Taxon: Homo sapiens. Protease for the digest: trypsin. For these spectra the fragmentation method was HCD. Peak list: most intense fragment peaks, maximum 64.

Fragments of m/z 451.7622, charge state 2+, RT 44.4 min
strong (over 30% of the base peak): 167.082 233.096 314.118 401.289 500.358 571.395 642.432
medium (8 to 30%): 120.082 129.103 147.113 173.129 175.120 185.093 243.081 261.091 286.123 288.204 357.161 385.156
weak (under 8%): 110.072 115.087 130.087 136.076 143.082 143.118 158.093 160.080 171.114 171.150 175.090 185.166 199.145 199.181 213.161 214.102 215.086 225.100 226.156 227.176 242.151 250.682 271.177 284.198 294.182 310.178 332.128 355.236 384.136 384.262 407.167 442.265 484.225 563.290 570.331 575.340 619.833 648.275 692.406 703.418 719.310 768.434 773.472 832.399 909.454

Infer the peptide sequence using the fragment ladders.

Charge 2+ and m/z 451.7622 put the neutral mass of the precursor at 901.510 Da.

We read the y series from the C-terminus, starting from water plus a proton (19.018):
y1 175.120: +156.102 = R
y2 288.204: +113.084 = L/I
y3 401.289: +113.085 = L/I
y4 500.358: +99.069 = V
y5 571.395: +71.037 = A
y6 642.432: +71.037 = A
y7 773.472: +131.040 = M
Gap from the last y ion to MH+: 129.05 = perhaps E

b series, N-terminal end first, starting from the mass of a proton (1.007):
b2 261.091: +260.084 = a gap that could be E + M
b3 332.128: +71.037 = A

Combined: <129.05>MAAVLLR. These steps give only the mass of each gap. I and L are not distinguished.

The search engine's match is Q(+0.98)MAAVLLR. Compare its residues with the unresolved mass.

129.05: Q(+0.98), 129.043 by calculation
Total: 901.506 Da calculated, 901.510 Da from the precursor.

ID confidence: firm
Identified fragments: 115.09 [int AA-CO] | 143.08 [int AA] | 143.12 [int AV-CO] | 158.09 [y_1-NH3+] | 171.11 [int AV] | 175.12 [y_1+] | 185.17 [int VL-CO] | 199.18 [int LL-CO] | 213.16 [int VL] | 227.18 [int LL] | 233.10 [a_2+] | 242.15 [int AAV] | 243.08 [b_2-H2O+] | 250.68 [y_4++] | 261.09 [b_2+] | 271.18 [y_2-NH3+] | 284.20 [int AVL] | 288.20 [y_2+] | 314.12 [b_3-H2O+] | 332.13 [b_3+] | 355.24 [int AAVL] | 384.26 [y_3-NH3+] | 385.16 [b_4-H2O+] | 401.29 [y_3+] | 484.23 [b_5-H2O+] | 500.36 [y_4+] | 571.40 [y_5+] | 642.43 [y_6+] | 773.47 [y_7+]